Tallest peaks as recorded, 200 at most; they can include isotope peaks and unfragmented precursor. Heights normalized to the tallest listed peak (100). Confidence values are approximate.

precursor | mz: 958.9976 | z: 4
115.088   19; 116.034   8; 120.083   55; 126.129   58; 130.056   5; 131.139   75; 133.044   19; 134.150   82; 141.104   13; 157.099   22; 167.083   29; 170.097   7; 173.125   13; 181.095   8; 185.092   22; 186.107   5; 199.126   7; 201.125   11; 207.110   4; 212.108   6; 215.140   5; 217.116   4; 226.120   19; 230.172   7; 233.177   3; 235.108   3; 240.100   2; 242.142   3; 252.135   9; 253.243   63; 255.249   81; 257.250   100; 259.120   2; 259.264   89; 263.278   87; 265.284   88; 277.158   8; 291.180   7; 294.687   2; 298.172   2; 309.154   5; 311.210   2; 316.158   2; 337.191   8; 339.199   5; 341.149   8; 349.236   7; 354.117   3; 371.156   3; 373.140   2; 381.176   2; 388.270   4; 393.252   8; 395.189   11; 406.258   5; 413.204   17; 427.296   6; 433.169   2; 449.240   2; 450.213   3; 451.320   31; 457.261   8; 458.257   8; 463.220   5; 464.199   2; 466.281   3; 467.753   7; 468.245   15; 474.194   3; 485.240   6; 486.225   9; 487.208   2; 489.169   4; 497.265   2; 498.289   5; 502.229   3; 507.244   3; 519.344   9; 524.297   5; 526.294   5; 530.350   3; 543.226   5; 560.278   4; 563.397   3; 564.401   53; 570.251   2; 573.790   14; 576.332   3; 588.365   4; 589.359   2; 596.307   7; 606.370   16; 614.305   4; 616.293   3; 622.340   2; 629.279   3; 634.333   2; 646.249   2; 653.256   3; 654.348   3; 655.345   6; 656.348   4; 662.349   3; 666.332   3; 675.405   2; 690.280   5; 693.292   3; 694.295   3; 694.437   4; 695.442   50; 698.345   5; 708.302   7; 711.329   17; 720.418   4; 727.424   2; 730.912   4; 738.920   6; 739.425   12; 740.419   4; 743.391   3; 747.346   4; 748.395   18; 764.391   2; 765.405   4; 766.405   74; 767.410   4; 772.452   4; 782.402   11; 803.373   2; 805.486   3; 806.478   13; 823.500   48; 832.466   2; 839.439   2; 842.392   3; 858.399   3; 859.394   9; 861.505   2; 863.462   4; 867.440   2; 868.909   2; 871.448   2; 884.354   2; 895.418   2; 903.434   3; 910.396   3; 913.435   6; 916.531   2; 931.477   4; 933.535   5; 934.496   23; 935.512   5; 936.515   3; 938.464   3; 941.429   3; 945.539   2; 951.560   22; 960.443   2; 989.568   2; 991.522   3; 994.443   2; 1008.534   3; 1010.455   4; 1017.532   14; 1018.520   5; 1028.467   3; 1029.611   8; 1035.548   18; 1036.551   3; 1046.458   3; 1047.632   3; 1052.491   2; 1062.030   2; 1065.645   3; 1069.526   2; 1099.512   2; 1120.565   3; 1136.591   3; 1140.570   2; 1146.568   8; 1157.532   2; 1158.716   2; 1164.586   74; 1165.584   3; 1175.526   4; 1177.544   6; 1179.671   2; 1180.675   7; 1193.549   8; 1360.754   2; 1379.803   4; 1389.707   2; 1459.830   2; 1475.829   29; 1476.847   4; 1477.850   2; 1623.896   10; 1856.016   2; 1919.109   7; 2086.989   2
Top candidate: [TMTpro]-TLSC[Carbamidomethyl]PATEPQIEQDFTSFPSIDLQQMLK[TMTpro]
P(correct): 99%
PTMs: a TMTpro tag on the N-terminus, carbamidomethylation on C4 and a TMTpro tag on K28; Chemical formula: C157[13C]14H272N36[15N]4O54S2; Intensity explained: 40%; Cleavages seen: 17 of 27; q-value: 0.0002; Neutral mass: 3831.961 Da
Peak labels: 120.083 -> imm. F; 126.129 -> reporter; 131.139 -> reporter; 133.044 -> imm. C(cam); 134.150 -> reporter; 339.199 -> int. PQI; 406.258 -> b1+; 413.204 -> int. PSID; 451.320 -> y1+; 468.245 -> int. EPQI; 519.344 -> b2+; 564.401 -> y2+; 588.365 -> b3-H2O+; 606.370 -> b3+; 654.348 -> int. PSIDLQ; 695.442 -> y3+; 711.329 -> int. PQIEQD; 738.920 -> y10++; 748.395 -> b4-H2O+; 766.405 -> b4+; 767.410 -> b4+ 13C; 805.486 -> y4-H2O+; 806.478 -> y4-NH3+; 823.500 -> y4+; 863.462 -> b5+; 934.496 -> b6+; 951.560 -> y5+; 1017.532 -> b7-H2O+; 1035.548 -> b7+; 1036.551 -> b7+ 13C; 1136.591 -> a8+; 1146.568 -> b8-H2O+; 1164.586 -> b8+; 1165.584 -> b8+ 13C; 1179.671 -> y7+; 1389.707 -> b10+; 1623.896 -> y11+

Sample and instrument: The material is from Cricetulus griseus. Conditions of this sample: run type: fraction series; strain: CHO-K1 GS; material: cells; extract: tryptic peptides, high pH reversed-phase fraction; fraction: fraction 3. Enzyme: trypsin. Which instrument? timsTOF Pro.